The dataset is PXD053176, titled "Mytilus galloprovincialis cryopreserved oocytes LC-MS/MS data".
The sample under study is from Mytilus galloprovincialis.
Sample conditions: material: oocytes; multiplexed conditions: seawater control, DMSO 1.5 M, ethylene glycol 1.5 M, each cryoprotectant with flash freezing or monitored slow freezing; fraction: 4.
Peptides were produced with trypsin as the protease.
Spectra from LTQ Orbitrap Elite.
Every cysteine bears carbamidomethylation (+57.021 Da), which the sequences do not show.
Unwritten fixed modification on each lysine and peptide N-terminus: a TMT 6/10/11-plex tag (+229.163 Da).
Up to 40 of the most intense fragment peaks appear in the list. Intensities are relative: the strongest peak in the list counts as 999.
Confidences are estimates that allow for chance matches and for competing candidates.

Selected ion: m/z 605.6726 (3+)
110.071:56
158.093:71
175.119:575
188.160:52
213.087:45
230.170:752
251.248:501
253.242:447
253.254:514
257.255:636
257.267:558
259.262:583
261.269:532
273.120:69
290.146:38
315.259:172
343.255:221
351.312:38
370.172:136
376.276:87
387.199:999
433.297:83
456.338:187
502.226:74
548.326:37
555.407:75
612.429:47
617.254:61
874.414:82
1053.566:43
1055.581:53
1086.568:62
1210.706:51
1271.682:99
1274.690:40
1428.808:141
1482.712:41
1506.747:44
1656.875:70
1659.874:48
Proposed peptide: ILVGNKDDDPDR (0.99)
Theoretical neutral mass: 1813.9940 Da | Error: +1.1 ppm | Matched intensity: 43% | Protein's organism: Mytilus galloprovincialis
What each peak is:
110.071:56 "?"
158.093:71 "y1-17"
175.119:575 "y1"
188.160:52 "?"
213.087:45 "?"
230.170:752 "tag ion"
251.248:501 "?"
253.242:447 "?"
253.254:514 "?"
257.255:636 "?"
257.267:558 "?"
259.262:583 "?"
261.269:532 "?"
273.120:69 "y2-17"
290.146:38 "y2"
315.259:172 "a1"
343.255:221 "b1"
351.312:38 "?"
370.172:136 "y3-17"
376.276:87 "?"
387.199:999 "y3"
433.297:83 "?"
456.338:187 "b2"
502.226:74 "y4"
548.326:37 "?"
555.407:75 "b3"
612.429:47 "b4"
617.254:61 "y5"
874.414:82 "?"
1053.566:43 "?"
1055.581:53 "?"
1086.568:62 "?"
1210.706:51 "?"
1271.682:99 "?"
1274.690:40 "?"
1428.808:141 "b9"
1482.712:41 "?"
1506.747:44 "?"
1656.875:70 "?"
1659.874:48 "?"